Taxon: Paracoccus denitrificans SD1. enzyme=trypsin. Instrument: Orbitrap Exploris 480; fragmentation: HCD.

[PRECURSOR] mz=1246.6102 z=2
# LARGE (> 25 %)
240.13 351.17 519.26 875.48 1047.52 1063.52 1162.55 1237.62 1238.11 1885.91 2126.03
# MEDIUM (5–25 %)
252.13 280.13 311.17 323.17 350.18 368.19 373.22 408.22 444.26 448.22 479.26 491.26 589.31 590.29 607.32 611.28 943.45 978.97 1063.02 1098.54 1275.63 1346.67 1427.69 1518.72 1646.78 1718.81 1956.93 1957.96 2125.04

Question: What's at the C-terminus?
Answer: Arginine, symbol R.

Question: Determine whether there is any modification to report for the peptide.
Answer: Yes, it carries deamidation on N16.

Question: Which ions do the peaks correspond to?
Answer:
y3: 373.22
y4: 444.26
y9: 875.48
y11: 1047.52
y12: 1162.55
y13: 1275.63
y14: 1346.67
y16: 1518.72
y17: 1646.78
y20: 1885.91
y20^2+: 943.45
y21: 1956.93
y21^2+: 978.97
y23: 2125.04
y23^2+: 1063.02
y24^2+: 1098.54
b4: 368.19
b7: 607.32
b3-NH3: 280.13
b4-H2O: 350.18
b4-NH3: 351.17
b5-NH3: 448.22
b6-NH3: 519.26
b7-H2O: 589.31
b7-NH3: 590.29
b16-H2O: 1427.69
parent-H2O^2+: 1237.62
parent-NH3^2+: 1238.11
int(PAA): 240.13
int(AAPA): 311.17
int(PAAPA): 408.22
int(PAAPAA): 479.26
y23^2+ iso1: 1063.52
y23 iso1: 2126.03

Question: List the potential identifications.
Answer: QPAAPAAPAAQGDALN(deam)GDAGGFVAPTR (almost certain, 99%)